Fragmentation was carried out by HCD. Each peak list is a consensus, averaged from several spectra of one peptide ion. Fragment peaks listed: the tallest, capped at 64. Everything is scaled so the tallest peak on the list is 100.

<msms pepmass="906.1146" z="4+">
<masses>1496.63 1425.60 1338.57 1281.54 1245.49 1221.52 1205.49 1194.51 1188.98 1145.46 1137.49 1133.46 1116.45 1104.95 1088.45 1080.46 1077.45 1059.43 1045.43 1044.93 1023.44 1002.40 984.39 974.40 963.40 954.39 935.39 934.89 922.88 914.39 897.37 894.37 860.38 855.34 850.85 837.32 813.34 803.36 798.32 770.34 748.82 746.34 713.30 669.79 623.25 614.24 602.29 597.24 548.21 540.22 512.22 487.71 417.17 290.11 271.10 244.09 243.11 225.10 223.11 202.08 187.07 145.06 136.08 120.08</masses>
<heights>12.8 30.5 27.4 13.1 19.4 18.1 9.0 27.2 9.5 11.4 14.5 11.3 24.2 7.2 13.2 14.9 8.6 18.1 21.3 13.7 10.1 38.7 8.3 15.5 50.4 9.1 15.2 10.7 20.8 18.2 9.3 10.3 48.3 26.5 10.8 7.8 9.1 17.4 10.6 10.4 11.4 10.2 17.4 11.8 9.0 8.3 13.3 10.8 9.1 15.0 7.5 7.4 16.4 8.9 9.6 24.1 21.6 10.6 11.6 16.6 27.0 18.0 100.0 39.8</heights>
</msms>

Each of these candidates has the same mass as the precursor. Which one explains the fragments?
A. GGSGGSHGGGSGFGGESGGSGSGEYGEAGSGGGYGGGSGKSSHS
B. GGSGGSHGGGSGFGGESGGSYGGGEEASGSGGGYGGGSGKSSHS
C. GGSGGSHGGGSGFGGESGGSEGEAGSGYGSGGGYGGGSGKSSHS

B. Per candidate, the matched b and y ions number 28 for A, 35 for B and 28 for C.

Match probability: 99%
Labelled peaks: 120.08 [imm. F], 136.08 [imm. Y], 145.06 [int. GS], 187.07 [int. GE], 202.08 [b3], 225.10 [y2-H2O], 243.11 [y2], 244.09 [int. GGE], 290.11 [b8-H2O++], 417.17 [y4], 512.22 [y11++], 540.22 [b7], 597.24 [b8], 602.29 [y6], 614.24 [b16-H2O++], 623.25 [b16++], 669.79 [y16++], 713.30 [y17++], 746.34 [y8], 748.82 [y18++], 798.32 [b11], 803.36 [y9], 813.34 [y19++], 837.32 [b12-H2O], 855.34 [b12], 860.38 [y10], 897.37 [y21-H2O++], 934.89 [y22++], 935.39 [y22++ 13C], 954.39 [y23-H2O++], 963.40 [y23++], 974.40 [a13], 984.39 [b13-H2O], 1002.40 [b13], 1023.44 [y11], 1044.93 [y24++], 1045.43 [y24++ 13C], 1059.43 [b14], 1080.46 [y12], 1088.45 [y25++], 1116.45 [b15], 1137.49 [y13], 1145.46 [y27++], 1188.98 [y28++], 1194.51 [y14], 1245.49 [b16], 1281.54 [y15], 1338.57 [y16], 1425.60 [y17], 1496.63 [y18]